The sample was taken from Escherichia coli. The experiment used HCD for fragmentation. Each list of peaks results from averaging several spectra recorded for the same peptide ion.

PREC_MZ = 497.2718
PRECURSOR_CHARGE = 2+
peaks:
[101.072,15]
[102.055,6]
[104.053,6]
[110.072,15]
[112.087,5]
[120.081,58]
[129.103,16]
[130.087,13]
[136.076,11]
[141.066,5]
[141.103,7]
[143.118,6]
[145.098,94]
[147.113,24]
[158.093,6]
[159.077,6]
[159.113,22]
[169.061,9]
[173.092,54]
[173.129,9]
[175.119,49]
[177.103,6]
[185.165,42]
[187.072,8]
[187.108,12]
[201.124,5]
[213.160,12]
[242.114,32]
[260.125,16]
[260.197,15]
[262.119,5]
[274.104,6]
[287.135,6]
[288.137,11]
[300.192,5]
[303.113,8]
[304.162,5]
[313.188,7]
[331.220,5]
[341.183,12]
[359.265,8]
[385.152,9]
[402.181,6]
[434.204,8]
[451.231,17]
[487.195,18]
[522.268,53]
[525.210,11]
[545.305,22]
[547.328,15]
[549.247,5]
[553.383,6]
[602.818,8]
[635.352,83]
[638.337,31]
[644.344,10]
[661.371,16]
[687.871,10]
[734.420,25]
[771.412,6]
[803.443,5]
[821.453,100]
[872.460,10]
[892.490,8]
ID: TASVLAFER
P(correct): 0.99
Modifications: none | Chemical formula: C44H72N12O14 | Matched intensity: 65% | Order not fixed by the main ion series: none
Peak annotations:
y1: 175.119
y2: 304.162
y3: 451.231
y4: 522.268
y5: 635.352
y6: 734.420
y7: 821.453
y8: 892.490
b2: 173.092
b3: 260.125
y1-NH3: 158.093
y2-NH3: 287.135
y3-NH3: 434.204
y7-H2O: 803.443
b3-H2O: 242.114
b4-H2O: 341.183
a2: 145.098
int. AS-H2O: 141.066
int. AS: 159.077
int. SV-CO: 159.113
int. VL-CO: 185.165
int. SV: 187.108
int. VL: 213.160
int. SVL: 300.192
immonium E: 102.055
immonium R-NH3: 112.087
immonium F: 120.081